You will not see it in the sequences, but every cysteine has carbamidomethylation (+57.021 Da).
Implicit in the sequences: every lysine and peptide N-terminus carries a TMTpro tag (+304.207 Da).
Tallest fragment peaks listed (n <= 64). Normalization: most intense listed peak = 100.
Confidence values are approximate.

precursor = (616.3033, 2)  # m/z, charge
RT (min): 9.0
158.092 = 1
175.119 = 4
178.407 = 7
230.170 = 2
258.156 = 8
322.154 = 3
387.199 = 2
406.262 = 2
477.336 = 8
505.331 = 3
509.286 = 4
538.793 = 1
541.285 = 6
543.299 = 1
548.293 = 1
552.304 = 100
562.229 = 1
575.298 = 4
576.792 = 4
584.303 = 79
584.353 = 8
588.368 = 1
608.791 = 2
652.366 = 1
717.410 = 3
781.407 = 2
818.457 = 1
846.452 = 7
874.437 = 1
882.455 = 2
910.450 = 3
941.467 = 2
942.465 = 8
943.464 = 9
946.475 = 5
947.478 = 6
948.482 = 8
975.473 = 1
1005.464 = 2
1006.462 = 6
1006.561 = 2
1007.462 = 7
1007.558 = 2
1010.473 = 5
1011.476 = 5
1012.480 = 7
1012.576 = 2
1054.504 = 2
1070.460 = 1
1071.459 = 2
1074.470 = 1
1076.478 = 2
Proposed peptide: TVM(+15.99)EEM(+15.99)R (90%)
Modifications: oxidation on M3 and oxidation on M6; Chemical formula: C43[13C]7H87N11[15N]2O18S2; Mass error: +0.9 ppm; Taxon: Homo sapiens
Explained peaks:
mz,ion
175.12,y1 +R
322.15,y2 +M(+15.99)
406.26,b1 +T
505.33,b2 +V
652.37,b3 +M(+15.99)
781.41,b4 +E
910.45,b5 +E
158.09,y1-NH3
258.16,y2-CH4SO
387.20,y3-CH4SO
562.23,y4-H2O
588.37,b3-CH4SO
717.41,b4-CH4SO
846.45,b5-CH4SO
477.34,a2
882.46,a5
584.30,p-CH4SO(2+)

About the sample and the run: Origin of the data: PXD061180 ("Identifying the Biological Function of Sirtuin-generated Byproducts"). The sample was prepared from Homo sapiens. Sample details: strain: HCT116; material: cell lysate; extract: soluble fraction after 48-58 °C heat gradient; multiplexed treatments: water control, O-acetyl-ADP-ribose, ADP-ribose, nicotinamide, NAD, AMP (1 mM each). The sample was digested using trypsin. Data were collected with HCD fragmentation on Orbitrap Fusion Lumos.